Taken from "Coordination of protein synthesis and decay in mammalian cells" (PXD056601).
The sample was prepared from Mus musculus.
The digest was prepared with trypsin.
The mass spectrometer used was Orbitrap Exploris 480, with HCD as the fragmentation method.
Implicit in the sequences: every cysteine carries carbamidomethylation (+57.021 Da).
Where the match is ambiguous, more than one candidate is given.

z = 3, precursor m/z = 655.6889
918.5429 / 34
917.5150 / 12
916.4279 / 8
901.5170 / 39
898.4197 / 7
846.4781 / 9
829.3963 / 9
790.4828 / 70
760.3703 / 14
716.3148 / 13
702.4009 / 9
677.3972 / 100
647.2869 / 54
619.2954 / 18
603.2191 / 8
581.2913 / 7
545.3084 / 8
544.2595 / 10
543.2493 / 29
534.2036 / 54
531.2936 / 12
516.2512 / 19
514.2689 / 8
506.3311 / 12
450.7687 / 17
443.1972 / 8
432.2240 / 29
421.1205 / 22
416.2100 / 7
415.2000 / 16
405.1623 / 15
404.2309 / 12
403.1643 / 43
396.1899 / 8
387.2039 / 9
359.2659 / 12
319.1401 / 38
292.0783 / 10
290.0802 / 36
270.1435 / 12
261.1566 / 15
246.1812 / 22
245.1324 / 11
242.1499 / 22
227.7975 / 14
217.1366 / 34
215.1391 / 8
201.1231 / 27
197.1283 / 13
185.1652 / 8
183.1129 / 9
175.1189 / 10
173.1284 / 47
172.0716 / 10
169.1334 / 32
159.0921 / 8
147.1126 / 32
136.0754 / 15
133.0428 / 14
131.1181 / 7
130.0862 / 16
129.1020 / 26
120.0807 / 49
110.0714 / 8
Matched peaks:
147.1126	y(1)
246.1812	y(2)
359.2659	y(3)
506.3311	y(4)
677.3972	y(6)
790.4828	y(7)
918.5429	y(8)
245.1324	b(2)
405.1623	b(3)
534.2036	b(4)
647.2869	b(5)
760.3703	b(6)
129.1020	y(1)-H2O
130.0862	y(1)-NH3
901.5170	y(8)-NH3
829.3963	b(7)-H2O
916.4279	b(8)-H2O
217.1366	a(2)
619.2954	a(5)
172.0716	GN internal
173.1284	LS-CO internal
183.1129	LS-H2O internal
201.1231	LS internal
242.1499	LQ internal
290.0802	CE internal
292.0783	MC internal
319.1401	GNF internal
403.1643	CEI internal
421.1205	MCE internal
432.2240	IGNF internal
516.2512	CEIL internal
120.0807	imm F
133.0428	imm C(cam)
Possible peptides: {"IMCEILSSLQIGNFLVK": "99%"}
Monoisotopic mass: 1964.0475 Da; Error: -1.3 ppm; Share of listed intensity explained: 73%; Bond coverage: 12 of 16; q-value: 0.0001; Protein: Histidine--tRNA ligase, cytoplasmic (Hars1, Q61035); Measured neutral mass: 1964.045 Da